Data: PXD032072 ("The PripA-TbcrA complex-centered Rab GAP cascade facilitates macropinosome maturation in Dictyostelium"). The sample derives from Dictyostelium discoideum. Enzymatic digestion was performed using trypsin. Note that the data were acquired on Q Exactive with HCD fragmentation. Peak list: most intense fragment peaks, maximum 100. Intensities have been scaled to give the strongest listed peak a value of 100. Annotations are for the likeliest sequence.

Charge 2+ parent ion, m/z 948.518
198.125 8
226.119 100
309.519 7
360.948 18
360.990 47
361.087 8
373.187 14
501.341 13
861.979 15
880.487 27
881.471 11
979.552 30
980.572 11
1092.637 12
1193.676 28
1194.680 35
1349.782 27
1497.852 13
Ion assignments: 373.187 int(PQF) | 501.341 y4 | 880.487 y7 | 979.552 y8 | 1092.637 y9 | 1193.676 y10 | 1194.680 y10 M+1 | 1349.782 y12
Possible sequences:
1) SSPQFGVTLVSYELLQK (90%)
Formula: C87H138N20O27
Calculated monoisotopic mass: 1895.0040 Da
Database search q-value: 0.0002
From protein: Calcium-binding mitochondrial carrier protein (mcfO, Q54RB9)
Protein positions: 695-711
Protein's organism: Dictyostelium discoideum
Neutral mass: 1895.021 Da
Residues the ladder does not order: S1-F5, G6-V7, S11-E13, L14-K17